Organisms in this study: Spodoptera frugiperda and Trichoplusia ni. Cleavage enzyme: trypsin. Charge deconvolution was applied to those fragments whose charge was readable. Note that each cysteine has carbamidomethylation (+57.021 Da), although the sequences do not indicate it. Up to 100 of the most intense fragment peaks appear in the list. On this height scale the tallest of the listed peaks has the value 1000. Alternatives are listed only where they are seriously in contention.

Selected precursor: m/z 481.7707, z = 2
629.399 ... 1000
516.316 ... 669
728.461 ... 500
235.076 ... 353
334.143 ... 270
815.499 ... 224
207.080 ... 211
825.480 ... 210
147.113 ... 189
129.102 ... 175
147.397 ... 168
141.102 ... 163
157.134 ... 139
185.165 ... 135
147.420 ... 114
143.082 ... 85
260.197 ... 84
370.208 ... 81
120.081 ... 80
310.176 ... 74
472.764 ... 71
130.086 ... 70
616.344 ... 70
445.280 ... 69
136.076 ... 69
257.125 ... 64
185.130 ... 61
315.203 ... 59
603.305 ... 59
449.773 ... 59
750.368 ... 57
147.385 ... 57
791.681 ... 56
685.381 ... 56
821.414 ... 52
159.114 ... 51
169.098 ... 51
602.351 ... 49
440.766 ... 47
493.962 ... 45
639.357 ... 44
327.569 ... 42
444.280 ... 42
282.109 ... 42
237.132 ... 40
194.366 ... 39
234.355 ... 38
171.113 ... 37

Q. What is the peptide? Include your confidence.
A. M(ox)SVIANALK - 0.99

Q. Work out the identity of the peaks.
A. 629.399: y6, 516.316: y5, 728.461: y7, 235.076: b2, 334.143: b3, 815.499: y8, 207.080: a2, 147.113: y1, 129.102: y1-H2O, 157.134: int(IA-CO), 260.197: y2, 370.208: int(IANA), 472.764: precursor-H2O²⁺, 130.086: y1-NH3, 445.280: y4, 257.125: int(ANA), 185.130: int(IA), 315.203: y6²⁺, 449.773: precursor-CH4SO²⁺

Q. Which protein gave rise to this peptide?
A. Transmembrane protein 120 homolog isoform X1 (LOC113498533, A0A7E5W178, Trichoplusia ni), residues 52 to 60.

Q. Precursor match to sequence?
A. By calculation the m/z is 481.7706, which means an error of +0.2 ppm.

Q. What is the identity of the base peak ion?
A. That peak, m/z 629.399, is y6: the last 6 residues (IANALK), charge 1+.